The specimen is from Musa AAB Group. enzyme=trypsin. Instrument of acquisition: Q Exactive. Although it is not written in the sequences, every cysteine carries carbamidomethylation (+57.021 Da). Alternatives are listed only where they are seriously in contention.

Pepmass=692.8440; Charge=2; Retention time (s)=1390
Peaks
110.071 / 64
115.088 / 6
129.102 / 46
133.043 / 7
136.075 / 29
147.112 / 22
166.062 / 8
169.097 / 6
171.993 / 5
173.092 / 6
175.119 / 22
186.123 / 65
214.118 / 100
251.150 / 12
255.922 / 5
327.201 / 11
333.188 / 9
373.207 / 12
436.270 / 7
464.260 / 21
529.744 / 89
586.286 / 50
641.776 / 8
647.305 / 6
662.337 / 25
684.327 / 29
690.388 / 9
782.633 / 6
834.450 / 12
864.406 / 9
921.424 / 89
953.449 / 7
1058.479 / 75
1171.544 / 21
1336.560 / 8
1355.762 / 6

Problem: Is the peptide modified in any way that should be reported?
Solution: The answer is no.

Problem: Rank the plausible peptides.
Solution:
  NVIHGSDSIESAR | confident

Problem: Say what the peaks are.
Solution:
- 110.071: imm H
- 175.119: y1+
- 186.123: a2+
- 214.118: b2+
- 251.150: int. IH
- 327.201: b3+
- 333.188: y3+
- 464.260: b4+
- 529.744: y10++
- 586.286: y11++
- 662.337: y6+
- 684.327: prec-NH3++
- 864.406: y8+
- 921.424: y9+
- 1058.479: y10+

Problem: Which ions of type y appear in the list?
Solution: y1, y3, y6, y8, y9, y10 and y11.